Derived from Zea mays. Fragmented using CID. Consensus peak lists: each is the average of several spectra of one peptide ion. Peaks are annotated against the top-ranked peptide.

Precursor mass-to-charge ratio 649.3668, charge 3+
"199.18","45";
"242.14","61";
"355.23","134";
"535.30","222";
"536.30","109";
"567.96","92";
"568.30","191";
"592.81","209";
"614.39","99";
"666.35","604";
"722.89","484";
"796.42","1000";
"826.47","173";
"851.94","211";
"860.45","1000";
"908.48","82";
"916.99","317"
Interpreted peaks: 614.39 -> y(5); 826.47 -> y(7) +PD; 535.30 -> y(9) 2+ +SR; 592.81 -> y(10) 2+ +D; 666.35 -> y(11) 2+ +F; 722.89 -> y(12) 2+ +L; 796.42 -> y(13) 2+ +F; 860.45 -> y(14) 2+ +Q; 916.99 -> y(15) 2+ +L; 355.23 -> b(3) +ILQ; 851.94 -> y(14)-NH3 2+; 908.48 -> y(15)-NH3 2+; 199.18 -> a(2); 242.14 -> internal LQ
Ranked matches:
* ILQFLFDSRPDLVNIR	99%
Formula: C90H144N24O24
Monoisotopic mass: 1945.0785 Da
Backbone bonds with an ion: 9 of 15